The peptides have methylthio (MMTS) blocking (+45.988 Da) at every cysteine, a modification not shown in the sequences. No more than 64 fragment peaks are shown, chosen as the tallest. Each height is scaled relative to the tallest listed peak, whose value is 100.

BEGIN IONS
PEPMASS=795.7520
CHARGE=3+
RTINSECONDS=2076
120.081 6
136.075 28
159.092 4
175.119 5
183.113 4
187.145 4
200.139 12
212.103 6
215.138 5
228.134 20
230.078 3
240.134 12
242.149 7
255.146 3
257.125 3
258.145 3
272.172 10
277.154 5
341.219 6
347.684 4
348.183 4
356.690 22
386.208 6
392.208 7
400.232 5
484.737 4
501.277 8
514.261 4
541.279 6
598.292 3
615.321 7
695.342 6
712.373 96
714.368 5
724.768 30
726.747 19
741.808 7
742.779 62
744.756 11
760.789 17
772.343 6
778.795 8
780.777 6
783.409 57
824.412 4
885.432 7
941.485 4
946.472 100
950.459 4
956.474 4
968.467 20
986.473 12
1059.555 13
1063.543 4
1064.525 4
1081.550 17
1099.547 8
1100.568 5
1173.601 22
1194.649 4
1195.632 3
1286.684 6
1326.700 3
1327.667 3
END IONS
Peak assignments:
175.119: y1 +R
272.172: y2 +P
400.232: y4 +GA
501.277: y5 +T
615.321: y6 +N
712.373: y7 +P
356.690: y7 2+
783.409: y8 +A
392.208: y8 2+
946.472: y9 +Y
1059.555: y10 +I
1173.601: y11 +N
1286.684: y12 +L
258.145: b3 +GSI
386.208: b4 +Q
514.261: b5 +Q
772.343: b7 +EE
885.432: b8 +L
986.473: b9 +T
1326.700: b12 +ILN
255.146: y2-NH3
598.292: y6-NH3
695.342: y7-NH3
347.684: y7-H2O 2+
240.134: b3-H2O
968.467: b9-H2O
1081.550: b10-H2O
1194.649: b11-H2O
1195.632: b11-NH3
187.145: LT-CO internal
200.139: LN-CO internal
212.103: PN internal
215.138: LT internal
228.134: LN internal
242.149: IQ internal
257.125: QQ internal
277.154: IY internal
341.219: ILN internal
136.075: imm. Y
Sequences that fit: {"GSIQQEELTILNIYAPNTGAPR": "99%"}
Elemental formula: C104H169N29O35; Theoretical neutral mass: 2384.2336 Da; Explained intensity: 71%; Cleavages seen: 17 of 21; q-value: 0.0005; Organism: Homo sapiens; Stretches of unproven order: G1-I3, G19-A20

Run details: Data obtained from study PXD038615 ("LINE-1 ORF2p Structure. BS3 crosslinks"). Source organism: Homo sapiens. Conditions of this sample: material: purified full-length ORF2p protein; treatment: BS3 cross-linker. The proteins underwent trypsin digestion. Note that the data were acquired on Orbitrap Exploris 480 with HCD fragmentation.